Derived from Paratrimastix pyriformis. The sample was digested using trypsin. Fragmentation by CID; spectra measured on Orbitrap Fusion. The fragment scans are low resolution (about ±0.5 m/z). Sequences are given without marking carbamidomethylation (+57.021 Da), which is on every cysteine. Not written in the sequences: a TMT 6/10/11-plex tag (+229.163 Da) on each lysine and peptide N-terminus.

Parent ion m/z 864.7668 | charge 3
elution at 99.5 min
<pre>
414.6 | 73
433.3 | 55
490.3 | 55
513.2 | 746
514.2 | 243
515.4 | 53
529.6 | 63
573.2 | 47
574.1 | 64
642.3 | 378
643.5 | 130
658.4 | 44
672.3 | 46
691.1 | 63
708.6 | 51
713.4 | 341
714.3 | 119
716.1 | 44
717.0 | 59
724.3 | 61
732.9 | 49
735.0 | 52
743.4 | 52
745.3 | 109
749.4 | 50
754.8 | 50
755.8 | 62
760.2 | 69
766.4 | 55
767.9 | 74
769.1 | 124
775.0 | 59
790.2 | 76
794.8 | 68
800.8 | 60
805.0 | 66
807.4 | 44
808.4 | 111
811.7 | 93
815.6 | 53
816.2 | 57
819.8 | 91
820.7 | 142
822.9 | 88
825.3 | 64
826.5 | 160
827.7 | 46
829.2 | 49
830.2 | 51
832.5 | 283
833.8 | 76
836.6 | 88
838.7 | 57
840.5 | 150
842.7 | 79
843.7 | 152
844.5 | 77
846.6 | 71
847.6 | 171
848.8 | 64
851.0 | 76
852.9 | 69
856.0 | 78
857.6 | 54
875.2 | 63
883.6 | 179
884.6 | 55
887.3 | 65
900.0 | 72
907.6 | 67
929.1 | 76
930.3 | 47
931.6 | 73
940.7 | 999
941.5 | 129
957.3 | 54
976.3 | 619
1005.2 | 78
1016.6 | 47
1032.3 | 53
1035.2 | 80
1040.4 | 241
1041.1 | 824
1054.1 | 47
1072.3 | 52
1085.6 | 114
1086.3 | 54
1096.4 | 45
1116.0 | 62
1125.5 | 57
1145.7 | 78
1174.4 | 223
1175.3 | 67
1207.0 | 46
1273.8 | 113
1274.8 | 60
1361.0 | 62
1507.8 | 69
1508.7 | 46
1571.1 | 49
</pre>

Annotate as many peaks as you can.
y6 at 642.3, y6 isotope at 643.5, y7 at 713.4, y7 isotope at 714.3, b11-H2O++ at 745.3, b12++ at 819.8, y8 at 826.5, y8 isotope at 827.7, b14++ at 940.7, b15++ at 976.3, b7 at 1016.6, b16++ at 1040.4, y10 at 1085.6, b8 at 1145.7, b19++ at 1174.4, b9 at 1273.8, b9 isotope at 1274.8, b11 at 1507.8, b11 isotope at 1508.7

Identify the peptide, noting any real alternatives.
VTVTEQEEQSM[Oxidation]MQIAEPAVAR 90%; VTVTEQEEQSMM[Oxidation]QIAEPAVAR 5%
The site of the modification is ambiguous.